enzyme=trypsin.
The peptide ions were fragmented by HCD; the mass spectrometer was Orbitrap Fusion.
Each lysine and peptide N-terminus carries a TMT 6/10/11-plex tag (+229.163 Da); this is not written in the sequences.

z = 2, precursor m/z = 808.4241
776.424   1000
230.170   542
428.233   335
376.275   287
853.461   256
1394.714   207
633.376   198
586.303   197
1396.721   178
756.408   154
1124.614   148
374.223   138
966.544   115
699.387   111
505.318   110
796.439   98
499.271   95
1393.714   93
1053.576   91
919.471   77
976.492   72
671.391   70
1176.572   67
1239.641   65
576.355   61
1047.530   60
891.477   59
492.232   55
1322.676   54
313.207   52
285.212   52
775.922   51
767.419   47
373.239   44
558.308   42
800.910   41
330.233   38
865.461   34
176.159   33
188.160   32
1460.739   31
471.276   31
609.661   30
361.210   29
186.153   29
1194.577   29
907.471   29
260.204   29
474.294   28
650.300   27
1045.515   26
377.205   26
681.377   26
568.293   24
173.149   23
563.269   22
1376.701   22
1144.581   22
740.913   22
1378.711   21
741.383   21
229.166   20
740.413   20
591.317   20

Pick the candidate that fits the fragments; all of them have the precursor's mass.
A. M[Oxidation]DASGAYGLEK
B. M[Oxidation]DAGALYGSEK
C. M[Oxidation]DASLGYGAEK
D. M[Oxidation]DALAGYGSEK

Choice C, M[Oxidation]DASLGYGAEK. b and y ions matched: 10 for A, 8 for B, 14 for C and 8 for D.

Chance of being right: 99%
Peaks accounted for:
- y1, 376.275
- y2, 505.318
- y3, 576.355
- y4, 633.376
- y5, 796.439
- y6, 853.461
- y7, 966.544
- y8, 1053.576
- y9, 1124.614
- y10, 1239.641
- b1, 377.205
- b2, 492.232
- b3, 563.269
- b4, 650.300
- b2-CH4SO, 428.233
- b3-CH4SO, 499.271
- b4-CH4SO, 586.303
- b5-CH4SO, 699.387
- b6-CH4SO, 756.408
- b7-CH4SO, 919.471
- b8-CH4SO, 976.492
- b9-CH4SO, 1047.530
- b10-CH4SO, 1176.572
- parent-CH4SO++, 776.424
- tag ion, 230.170